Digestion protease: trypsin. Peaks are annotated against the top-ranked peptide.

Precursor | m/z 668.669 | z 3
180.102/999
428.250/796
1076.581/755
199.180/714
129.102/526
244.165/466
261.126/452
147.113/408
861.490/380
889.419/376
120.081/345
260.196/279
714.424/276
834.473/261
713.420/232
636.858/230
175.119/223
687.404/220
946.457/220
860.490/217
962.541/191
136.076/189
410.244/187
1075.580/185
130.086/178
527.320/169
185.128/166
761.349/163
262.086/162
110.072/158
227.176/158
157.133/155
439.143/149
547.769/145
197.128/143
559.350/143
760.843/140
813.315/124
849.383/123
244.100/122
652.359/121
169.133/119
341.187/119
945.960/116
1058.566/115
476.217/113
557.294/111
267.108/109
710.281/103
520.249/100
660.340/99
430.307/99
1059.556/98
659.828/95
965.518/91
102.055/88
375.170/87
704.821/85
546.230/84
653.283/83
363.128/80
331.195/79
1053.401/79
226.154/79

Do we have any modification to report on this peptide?
Yes. What should be reported: carbamidomethylation on C8.

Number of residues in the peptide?
It contains 16 residues.

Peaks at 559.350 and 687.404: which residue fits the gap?
Here the gap is 128.054, a match for glutamine (Q) with its residue mass of 128.059.

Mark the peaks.
m/z 102.06: imm(E)
m/z 110.07: imm(H)
m/z 120.08: imm(F)
m/z 129.10: y1-H2O
m/z 130.09: y1-NH3
m/z 147.11: y1
m/z 169.13: b3-H2O^2+
m/z 199.18: a2
m/z 227.18: b2
m/z 260.20: y2
m/z 430.31: y4
m/z 520.25: b8^2+
m/z 559.35: y5
m/z 687.40: y6
m/z 760.84: y12^2+
m/z 761.35: y12^2+ iso1
m/z 834.47: y7
m/z 889.42: y14^2+
m/z 945.96: y15^2+
m/z 946.46: y15^2+ iso1
m/z 965.52: y8

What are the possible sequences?
IIKEHEEC(cam)MFQEAVIK (0.99)
Another precursor seems to contribute: IM(ox)NTFSVVPSPK, charge 2, m/z 668.35; its peaks: y2 244.17, b2 261.13, b3 375.17, y4 428.25, b4 476.22, y5 527.32, y7 713.42, y8 860.49, y10 1075.58